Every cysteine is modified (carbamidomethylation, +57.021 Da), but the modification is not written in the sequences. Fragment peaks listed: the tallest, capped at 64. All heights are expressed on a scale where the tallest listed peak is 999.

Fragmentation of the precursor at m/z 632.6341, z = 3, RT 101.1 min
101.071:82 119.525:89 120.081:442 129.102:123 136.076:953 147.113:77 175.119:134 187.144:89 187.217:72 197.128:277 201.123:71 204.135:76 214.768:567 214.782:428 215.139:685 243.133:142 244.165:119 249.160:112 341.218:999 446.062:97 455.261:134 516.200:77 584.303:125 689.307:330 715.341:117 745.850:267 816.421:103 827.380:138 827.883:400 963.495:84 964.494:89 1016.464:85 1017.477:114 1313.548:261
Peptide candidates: {"EIYIERDDFMENPPK": "firm, 99%"}
Mods: none
Error: +1.8 ppm
Bond coverage: 9 of 14
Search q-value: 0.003
Order not fixed by the main ion series: E1-I2, E5-F9
Assigned peaks: 120.081 is imm(F); 129.102 is y1-H2O; 136.076 is imm(Y); 147.113 is y1; 215.139 is a2; 243.133 is b2; 244.165 is y2; 341.218 is y3; 455.261 is y4; 584.303 is y5; 689.307 is y11(2+); 715.341 is y6; 745.850 is y12(2+); 827.380 is y13(2+); 1016.464 is b8-H2O

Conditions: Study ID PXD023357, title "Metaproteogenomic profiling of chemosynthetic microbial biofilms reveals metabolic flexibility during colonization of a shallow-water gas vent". Experimental condition: organism: microbial mat metagenome (Epsilon- and Gammaproteobacteria); material: filamentous microbial biofilm; setting: shallow-water marine gas vent, about 3 m depth; extract: total protein, Laemmli buffer and urea, in-gel trypsin digest; method: label-free nanoLC-MS/MS, C18, Q Exactive HF, data-dependent acquisition. The peptides come from proteins digested with trypsin.